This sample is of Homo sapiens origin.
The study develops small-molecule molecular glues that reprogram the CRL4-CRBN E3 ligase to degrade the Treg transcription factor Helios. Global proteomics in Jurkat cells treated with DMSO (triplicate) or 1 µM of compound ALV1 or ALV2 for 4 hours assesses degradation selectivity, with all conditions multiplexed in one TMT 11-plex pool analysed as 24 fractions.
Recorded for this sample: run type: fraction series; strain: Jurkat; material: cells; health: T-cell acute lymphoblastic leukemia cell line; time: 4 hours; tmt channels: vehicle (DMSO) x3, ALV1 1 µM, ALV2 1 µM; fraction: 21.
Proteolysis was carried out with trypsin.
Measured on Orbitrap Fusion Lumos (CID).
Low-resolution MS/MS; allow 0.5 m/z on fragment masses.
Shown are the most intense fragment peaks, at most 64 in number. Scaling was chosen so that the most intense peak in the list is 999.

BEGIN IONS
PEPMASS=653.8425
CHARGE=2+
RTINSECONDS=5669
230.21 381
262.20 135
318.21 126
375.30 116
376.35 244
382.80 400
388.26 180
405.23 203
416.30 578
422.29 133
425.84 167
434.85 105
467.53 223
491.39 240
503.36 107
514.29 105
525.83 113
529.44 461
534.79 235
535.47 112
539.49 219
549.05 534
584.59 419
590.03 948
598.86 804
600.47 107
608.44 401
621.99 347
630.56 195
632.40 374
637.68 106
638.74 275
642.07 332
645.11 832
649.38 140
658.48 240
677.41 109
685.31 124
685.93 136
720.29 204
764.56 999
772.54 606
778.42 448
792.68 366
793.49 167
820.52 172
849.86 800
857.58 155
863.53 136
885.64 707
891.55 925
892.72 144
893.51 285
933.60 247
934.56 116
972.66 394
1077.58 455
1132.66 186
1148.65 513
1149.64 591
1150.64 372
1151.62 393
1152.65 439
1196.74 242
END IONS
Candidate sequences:
#1 (tmt)-WLENISC(cam)R - 0.99
Mods: a TMT 6/10/11-plex tag on the N-terminus and carbamidomethylation on C7
Molecular formula: C54[13C]4H92N15[15N]O16S
Precursor error: +0.2 ppm
Bond coverage: 7 of 7
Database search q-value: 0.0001
Source protein: Dimethyladenosine transferase 1, mitochondrial (TFB1M, Q8WVM0)
Taxon: Homo sapiens
Assignments:
ion	m/z
y3	422.29
y4	535.47
y5	649.38
y6	778.42
y7	891.55
b1	416.30
b2	529.44
b3	658.48
b4	772.54
b5	885.64
b6	972.66
b7	1132.66
y2-NH3	318.21
y3-NH3	405.23
a1	388.26
a3	630.56
a5	857.58
precursor-H2O^2	645.11
y7 isotope	892.72